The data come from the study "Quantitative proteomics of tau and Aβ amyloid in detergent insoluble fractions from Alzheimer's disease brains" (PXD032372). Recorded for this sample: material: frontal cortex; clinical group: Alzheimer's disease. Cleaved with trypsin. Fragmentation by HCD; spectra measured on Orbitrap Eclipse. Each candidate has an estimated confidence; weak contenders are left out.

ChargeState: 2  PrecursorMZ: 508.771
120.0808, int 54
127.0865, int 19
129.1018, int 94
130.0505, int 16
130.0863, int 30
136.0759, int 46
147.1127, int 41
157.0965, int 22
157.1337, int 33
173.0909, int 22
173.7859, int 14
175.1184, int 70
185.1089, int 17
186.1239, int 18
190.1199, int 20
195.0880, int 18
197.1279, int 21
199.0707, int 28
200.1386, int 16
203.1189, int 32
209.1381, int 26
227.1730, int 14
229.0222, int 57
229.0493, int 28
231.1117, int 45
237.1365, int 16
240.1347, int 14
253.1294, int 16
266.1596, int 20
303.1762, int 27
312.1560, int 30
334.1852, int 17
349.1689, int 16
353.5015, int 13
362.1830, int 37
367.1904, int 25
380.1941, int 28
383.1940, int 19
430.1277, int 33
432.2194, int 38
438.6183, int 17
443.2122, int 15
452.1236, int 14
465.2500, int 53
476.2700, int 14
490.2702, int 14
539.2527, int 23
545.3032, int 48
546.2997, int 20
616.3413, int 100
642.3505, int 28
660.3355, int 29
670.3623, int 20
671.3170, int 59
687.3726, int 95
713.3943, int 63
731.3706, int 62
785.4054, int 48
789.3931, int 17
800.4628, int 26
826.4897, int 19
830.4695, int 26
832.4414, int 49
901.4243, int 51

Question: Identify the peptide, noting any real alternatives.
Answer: ESLAAIEQR [near certain, 99%]

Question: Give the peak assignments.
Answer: 616.3413 y5, 687.3726 y6, 175.1184 y1, 545.3032 y4, 432.2194 y3, 312.1560 b3-H2O, 199.0707 b2-H2O, 303.1762 y2, 800.4628 y7, 383.1940 b4-H2O

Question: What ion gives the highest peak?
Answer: The m/z 616.3413 peak is y5, meaning the last 5 residues (AIEQR), charge 1+.

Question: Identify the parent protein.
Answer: Sodium channel protein type 4 subunit alpha (SCN4A, P35499), residues 23 to 31 (not unique: other genes encoding it, 1).

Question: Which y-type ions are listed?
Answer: y1, y2, y3, y4, y5, y6 and y7.